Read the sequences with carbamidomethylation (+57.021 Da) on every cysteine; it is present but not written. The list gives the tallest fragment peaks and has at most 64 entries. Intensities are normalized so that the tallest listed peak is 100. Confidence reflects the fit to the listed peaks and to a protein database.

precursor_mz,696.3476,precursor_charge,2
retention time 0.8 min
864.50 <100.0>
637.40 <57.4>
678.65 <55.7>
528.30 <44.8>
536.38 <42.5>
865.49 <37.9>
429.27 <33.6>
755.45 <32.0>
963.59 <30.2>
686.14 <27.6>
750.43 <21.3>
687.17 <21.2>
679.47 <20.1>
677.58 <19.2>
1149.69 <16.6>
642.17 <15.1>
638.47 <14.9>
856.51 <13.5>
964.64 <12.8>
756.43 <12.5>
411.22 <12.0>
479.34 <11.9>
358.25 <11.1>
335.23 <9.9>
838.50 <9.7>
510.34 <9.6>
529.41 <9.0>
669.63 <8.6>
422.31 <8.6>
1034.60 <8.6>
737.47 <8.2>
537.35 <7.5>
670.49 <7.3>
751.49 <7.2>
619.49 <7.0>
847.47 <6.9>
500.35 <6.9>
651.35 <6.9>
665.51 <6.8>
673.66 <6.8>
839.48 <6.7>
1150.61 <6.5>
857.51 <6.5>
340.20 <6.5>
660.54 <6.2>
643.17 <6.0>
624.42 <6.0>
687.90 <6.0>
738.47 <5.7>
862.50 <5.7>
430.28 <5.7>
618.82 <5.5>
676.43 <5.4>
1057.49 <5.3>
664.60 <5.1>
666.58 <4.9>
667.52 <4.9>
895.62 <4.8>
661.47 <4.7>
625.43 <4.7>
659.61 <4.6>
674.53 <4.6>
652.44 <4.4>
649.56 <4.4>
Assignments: [(335.23, "y(3)"), (422.31, "y(4)"), (479.34, "y(5)"), (536.38, "y(6)"), (637.40, "y(7)"), (750.43, "y(8)"), (864.50, "y(9)"), (963.59, "y(10)"), (1034.60, "y(11)"), (1149.69, "y(12)"), (358.25, "b(3)"), (429.27, "b(4)"), (528.30, "b(5)"), (755.45, "b(7)"), (856.51, "b(8)"), (1057.49, "b(11)"), (847.47, "y(9)-NH3"), (340.20, "b(3)-H2O"), (411.22, "b(4)-H2O"), (510.34, "b(5)-H2O"), (624.42, "b(6)-H2O"), (737.47, "b(7)-H2O"), (838.50, "b(8)-H2O"), (895.62, "b(9)-H2O"), (500.35, "a(5)"), (430.28, "b(4) M+1"), (529.41, "b(5) M+1"), (537.35, "y(6) M+1"), (638.47, "y(7) M+1"), (751.49, "y(8) M+1"), (756.43, "b(7) M+1"), (857.51, "b(8) M+1"), (865.49, "y(9) M+1"), (964.64, "y(10) M+1"), (1150.61, "y(12) M+1")]
Suggested sequence: [Acetyl]-LSDAVNLTGGSSTK, probability 0.75; alternatively something unlisted, probability 0.25

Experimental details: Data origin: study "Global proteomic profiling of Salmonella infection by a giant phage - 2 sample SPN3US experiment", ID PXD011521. The digesting enzyme was trypsin. Data acquired on LTQ Orbitrap Velos. Fragment tolerance: 0.5 m/z.